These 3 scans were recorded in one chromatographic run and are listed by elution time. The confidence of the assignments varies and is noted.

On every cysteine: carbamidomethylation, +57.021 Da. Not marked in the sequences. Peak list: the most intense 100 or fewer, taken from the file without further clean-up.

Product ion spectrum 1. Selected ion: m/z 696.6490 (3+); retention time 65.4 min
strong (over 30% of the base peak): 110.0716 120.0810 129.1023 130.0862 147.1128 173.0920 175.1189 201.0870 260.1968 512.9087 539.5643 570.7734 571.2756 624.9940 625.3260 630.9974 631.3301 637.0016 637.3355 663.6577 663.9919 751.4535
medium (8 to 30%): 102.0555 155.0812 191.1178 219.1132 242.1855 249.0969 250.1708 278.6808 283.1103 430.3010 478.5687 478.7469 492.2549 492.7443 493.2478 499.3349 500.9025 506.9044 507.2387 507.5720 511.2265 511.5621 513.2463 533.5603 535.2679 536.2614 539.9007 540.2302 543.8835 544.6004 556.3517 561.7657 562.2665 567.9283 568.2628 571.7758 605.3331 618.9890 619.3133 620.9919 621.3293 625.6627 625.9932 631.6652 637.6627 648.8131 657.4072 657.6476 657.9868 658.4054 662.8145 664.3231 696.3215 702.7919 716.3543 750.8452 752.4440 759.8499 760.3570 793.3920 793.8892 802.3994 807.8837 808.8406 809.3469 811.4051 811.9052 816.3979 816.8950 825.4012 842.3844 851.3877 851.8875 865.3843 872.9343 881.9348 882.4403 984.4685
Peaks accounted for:
  147.1128 y1 +K
  260.1968 y2 +L
  430.3010 y4 +GL
  751.4535 y7 +PSH
  201.0870 b2 +AE
  129.1023 y1-H2O
  130.0862 y1-NH3
  242.1855 y2-H2O
  492.7443 b9-H3PO4^2+
  536.2614 b10-H3PO4^2+
  808.8406 b15-H3PO4^2+
  865.3843 b16-H3PO4^2+
  173.0920 a2
  663.6577 precursor-H3PO4^3+
  492.2549 PSHGL internal
  102.0555 immonium E
  110.0716 immonium H
  493.2478 b9-H3PO4^2+ isotope
  663.9919 precursor-H3PO4^3+ isotope
  664.3231 precursor-H3PO4^3+ 2nd isotope
  809.3469 b15-H3PO4^2+ isotope
What it could be: {"AEAT(+79.97)TRSRESS(+79.97)PSHGLLK via the M+1 peak": "very weak", "AEATTRS(+79.97)RESS(+79.97)PSHGLLK via the M+1 peak": "very weak", "AEATT(+79.97)RSRESS(+79.97)PSHGLLK via the M+1 peak": "very weak", "AEAT(+79.97)TRSRESSPS(+79.97)HGLLK via the M+1 peak": "very weak"}
The site of the modification is ambiguous.
Neutral mass: 2086.925 Da (M+1 peak)

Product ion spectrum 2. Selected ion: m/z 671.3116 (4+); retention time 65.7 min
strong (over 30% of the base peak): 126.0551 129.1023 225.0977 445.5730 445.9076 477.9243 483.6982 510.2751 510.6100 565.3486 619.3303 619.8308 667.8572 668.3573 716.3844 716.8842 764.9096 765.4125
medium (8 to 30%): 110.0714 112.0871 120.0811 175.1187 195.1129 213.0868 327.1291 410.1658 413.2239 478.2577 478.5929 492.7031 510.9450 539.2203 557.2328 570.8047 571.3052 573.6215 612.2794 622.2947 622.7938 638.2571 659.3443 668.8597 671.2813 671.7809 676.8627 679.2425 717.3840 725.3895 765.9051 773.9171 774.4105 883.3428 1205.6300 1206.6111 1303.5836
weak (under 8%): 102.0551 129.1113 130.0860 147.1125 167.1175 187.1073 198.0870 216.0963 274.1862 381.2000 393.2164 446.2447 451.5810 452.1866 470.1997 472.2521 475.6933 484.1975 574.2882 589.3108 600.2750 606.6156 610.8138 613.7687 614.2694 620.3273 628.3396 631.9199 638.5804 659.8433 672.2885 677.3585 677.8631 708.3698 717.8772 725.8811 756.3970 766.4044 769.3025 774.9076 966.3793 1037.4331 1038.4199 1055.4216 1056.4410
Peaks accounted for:
  175.1187 y1 +R
  225.0977 b2 +SH
  470.1997 b5 +SGT
  557.2328 b6 +S
  769.3025 b8 +PD
  883.3428 b9 +N
  492.7031 b10^2+ +T
  1055.4216 b11 +A
  381.2000 y3-H3PO4
  570.8047 y10-H3PO4^2+
  619.3303 y11-H3PO4^2+
  667.8572 y12-H3PO4^2+
  716.3844 y13-H3PO4^2+
  764.9096 y14-H3PO4^2+
  452.1866 b5-H2O
  539.2203 b6-H2O
  966.3793 b10-H2O
  483.6982 b10-H2O^2+
  1037.4331 b11-H2O
  1038.4199 b11-NH3
  167.1175 PP-CO internal
  195.1129 PP internal
  198.0870 NT-H2O internal
  213.0868 PD internal
  216.0963 NT internal
  327.1291 PDN internal
  110.0714 immonium H
  112.0871 immonium R-NH3
  129.1113 immonium R
  484.1975 b10-H2O^2+ isotope
  571.3052 y10-H3PO4^2+ isotope
  619.8308 y11-H3PO4^2+ isotope
  620.3273 y11-H3PO4^2+ 2nd isotope
  668.3573 y12-H3PO4^2+ isotope
  668.8597 y12-H3PO4^2+ 2nd isotope
  716.8842 y13-H3PO4^2+ isotope
  717.3840 y13-H3PO4^2+ 2nd isotope
  765.4125 y14-H3PO4^2+ isotope
What it could be: {"SHSGTSPDNTAPPPPPPRPQPSHS(+79.97)R via the M+1 peak": "moderate", "SHSGTSPDNTAPPPPPPRPQPS(+79.97)HSR via the M+1 peak": "very weak"}
The site of the modification is ambiguous.
Neutral mass: 2681.217 Da (M+1 peak)

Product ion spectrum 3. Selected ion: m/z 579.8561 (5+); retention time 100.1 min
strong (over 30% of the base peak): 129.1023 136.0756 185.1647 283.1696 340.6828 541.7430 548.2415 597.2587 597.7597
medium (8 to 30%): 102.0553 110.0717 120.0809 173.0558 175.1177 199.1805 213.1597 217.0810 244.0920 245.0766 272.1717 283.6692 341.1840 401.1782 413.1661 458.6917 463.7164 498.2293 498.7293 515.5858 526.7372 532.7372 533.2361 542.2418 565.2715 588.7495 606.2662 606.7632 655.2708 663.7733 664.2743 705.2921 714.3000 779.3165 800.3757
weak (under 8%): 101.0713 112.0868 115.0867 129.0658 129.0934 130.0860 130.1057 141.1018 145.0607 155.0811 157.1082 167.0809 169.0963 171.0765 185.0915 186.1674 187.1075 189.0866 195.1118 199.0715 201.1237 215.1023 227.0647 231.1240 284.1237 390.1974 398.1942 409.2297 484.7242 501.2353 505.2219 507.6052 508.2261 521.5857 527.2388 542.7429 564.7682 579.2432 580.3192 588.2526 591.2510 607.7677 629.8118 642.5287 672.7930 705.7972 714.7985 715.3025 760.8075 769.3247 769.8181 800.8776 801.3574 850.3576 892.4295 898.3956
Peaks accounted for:
  175.1177 y1 +R
  272.1717 y2 +P
  409.2297 y3 +H
  283.1696 y4^2+ +R
  340.6828 y5^2+ +D
  398.1942 y6^2+ +D
  463.7164 y7^2+ +M
  213.1597 b2 +IV
  157.1082 y1-H2O
  498.2293 y8-H3PO4^2+
  541.7430 y9-H3PO4^2+
  606.2662 y10-H3PO4^2+
  663.7733 y11-H3PO4^2+
  714.3000 y12-H3PO4^2+
  185.1647 a2
  101.0713 immonium Q
  102.0553 immonium E
  110.0717 immonium H
  112.0868 immonium R-NH3
  136.0756 immonium Y
  186.1674 a2 isotope
  283.6692 y4^2+ isotope
  341.1840 y5^2+ isotope
  498.7293 y8-H3PO4^2+ isotope
  542.2418 y9-H3PO4^2+ isotope
  542.7429 y9-H3PO4^2+ 2nd isotope
  606.7632 y10-H3PO4^2+ isotope
  664.2743 y11-H3PO4^2+ isotope
  714.7985 y12-H3PO4^2+ isotope
  715.3025 y12-H3PO4^2+ 2nd isotope
What it could be: {"IVNGAYKHEDLQTDESS(+79.97)MDDRHPR via the M+2 peak": "strong", "IVNGAYKHEDLQTDES(+79.97)SMDDRHPR via the M+2 peak": "very weak"}
The site of the modification is ambiguous.
Molecular formula: C116H182N37O46PS; Neutral mass: 2894.244 Da (M+2 peak)

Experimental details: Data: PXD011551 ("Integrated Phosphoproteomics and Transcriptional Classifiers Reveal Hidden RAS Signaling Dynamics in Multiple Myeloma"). Sample source (organism): Homo sapiens. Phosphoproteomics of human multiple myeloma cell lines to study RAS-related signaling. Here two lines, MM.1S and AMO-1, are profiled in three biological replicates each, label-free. Sample conditions: health: multiple myeloma; strain: AMO-1; extract: phosphopeptide enrichment (Fe3+-IMAC). Proteolysis: trypsin. The instrument was Q Exactive Plus, and the fragmentation method was HCD.